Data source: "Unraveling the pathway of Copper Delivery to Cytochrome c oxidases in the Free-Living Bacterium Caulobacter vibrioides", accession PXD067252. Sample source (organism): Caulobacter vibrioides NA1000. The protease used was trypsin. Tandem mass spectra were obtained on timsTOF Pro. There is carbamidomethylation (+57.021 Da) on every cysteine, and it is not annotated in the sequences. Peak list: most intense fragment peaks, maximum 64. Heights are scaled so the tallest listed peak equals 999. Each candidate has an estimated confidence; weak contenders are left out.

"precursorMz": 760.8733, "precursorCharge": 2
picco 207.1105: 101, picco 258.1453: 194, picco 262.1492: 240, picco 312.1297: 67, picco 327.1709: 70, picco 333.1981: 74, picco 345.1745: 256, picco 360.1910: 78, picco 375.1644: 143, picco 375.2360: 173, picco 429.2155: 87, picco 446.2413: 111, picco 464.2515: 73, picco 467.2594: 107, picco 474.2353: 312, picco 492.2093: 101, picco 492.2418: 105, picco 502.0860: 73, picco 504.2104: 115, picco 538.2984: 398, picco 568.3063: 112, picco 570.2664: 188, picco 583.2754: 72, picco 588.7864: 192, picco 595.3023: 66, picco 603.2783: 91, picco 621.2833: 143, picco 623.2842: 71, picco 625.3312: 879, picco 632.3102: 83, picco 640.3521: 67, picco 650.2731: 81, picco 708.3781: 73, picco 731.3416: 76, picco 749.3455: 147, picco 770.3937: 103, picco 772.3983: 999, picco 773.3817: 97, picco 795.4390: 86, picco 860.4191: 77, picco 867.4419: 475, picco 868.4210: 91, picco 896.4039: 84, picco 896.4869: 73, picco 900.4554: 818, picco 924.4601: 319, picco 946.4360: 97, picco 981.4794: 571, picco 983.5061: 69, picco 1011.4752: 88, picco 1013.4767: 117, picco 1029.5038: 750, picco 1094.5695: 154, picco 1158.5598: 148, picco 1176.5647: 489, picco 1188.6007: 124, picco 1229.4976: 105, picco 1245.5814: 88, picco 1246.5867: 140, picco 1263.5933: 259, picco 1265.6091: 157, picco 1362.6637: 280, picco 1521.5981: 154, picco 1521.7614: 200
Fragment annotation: y2 +SR = 262.15, y3 +L = 375.24, y4 +Y = 538.30, y5 +S = 625.33, y6 +F = 772.40, y7 +Q = 900.46, y8 +E = 1029.50, y9 +F = 1176.56, y9(2+) = 588.79, y10 +S = 1263.59, y10(2+) = 632.31, y11 +V = 1362.66, b3 +SAV = 258.15, b4 +S = 345.17, b5 +F = 492.24, b6 +E = 621.28, b7 +Q = 749.35, b8 +F = 896.40, y8-H2O = 1011.48, y9-H2O = 1158.56, y10-H2O = 1245.58, y10-NH3 = 1246.59, b4-H2O = 327.17, b5-H2O = 474.24, b6-H2O = 603.28, b7-H2O = 731.34, a5 = 464.25, a8 = 868.42, internal SFEQ = 492.21
Top hit: SAVSFEQFSYLSR (prob. 99%)
Chemical formula: C69H101N17O22
Intensity explained: 62%
Cleavages seen: 10 of 12
Protein: Type I restriction-modification system specificity subunit (CCNA_00657, A0A0H3C7H7)
Residues: 357-369
Protein's organism: Caulobacter vibrioides
Order not shown by the fragments: S1-A2, S12-R13
Probably mixed in: AVASPAAAGVTYELGGPTVYTMR (3+, m/z 761.39): b7 = 568.31, y4 = 570.27, b10 = 795.44, y7 = 867.44, b11 = 896.49, y8 = 924.46, y9 = 981.48, y10 = 1094.57